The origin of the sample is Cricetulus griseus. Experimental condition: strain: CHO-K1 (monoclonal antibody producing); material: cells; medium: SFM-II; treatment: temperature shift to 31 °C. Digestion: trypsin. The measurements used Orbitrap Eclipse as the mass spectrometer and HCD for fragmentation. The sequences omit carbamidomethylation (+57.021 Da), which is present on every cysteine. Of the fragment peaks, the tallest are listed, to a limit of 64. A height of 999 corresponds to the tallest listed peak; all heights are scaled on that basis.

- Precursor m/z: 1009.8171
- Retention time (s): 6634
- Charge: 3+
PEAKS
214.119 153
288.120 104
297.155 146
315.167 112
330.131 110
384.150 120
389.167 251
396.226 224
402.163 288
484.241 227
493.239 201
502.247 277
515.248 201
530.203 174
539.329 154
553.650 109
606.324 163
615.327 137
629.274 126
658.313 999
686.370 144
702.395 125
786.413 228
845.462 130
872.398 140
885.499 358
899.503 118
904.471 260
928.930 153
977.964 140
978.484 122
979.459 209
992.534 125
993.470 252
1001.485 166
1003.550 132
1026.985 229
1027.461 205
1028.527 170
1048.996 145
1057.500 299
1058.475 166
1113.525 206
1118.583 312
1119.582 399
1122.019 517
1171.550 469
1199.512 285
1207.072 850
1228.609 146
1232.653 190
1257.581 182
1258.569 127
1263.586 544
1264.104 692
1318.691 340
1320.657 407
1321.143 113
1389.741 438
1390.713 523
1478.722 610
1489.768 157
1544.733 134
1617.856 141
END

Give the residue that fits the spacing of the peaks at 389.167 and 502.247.
The distance between the peaks is 113.080, which fits the residue mass of leucine or isoleucine (L/I), 113.084.

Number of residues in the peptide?
Its length is 26 residues.

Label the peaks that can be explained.
658.313 (y5), 786.413 (y6 +K), 899.503 (y7 +L), 1028.527 (y8 +E), 1544.733 (y12), 872.398 (y14²⁺ +AQ), 928.930 (y15²⁺ +L), 993.470 (y16²⁺ +E), 1057.500 (y17²⁺ +Q), 1122.019 (y18²⁺ +E), 1171.550 (y19²⁺ +V), 1207.072 (y20²⁺ +A), 389.167 (b4), 502.247 (b5 +L), 615.327 (b6 +L), 686.370 (b7 +A), 1048.996 (y17-NH3²⁺), 1113.525 (y18-NH3²⁺), 484.241 (b5-H2O), 288.120 (int. SAE)

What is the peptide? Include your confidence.
TSAELLAVEQELAQEEEEELKPEEQR [99%]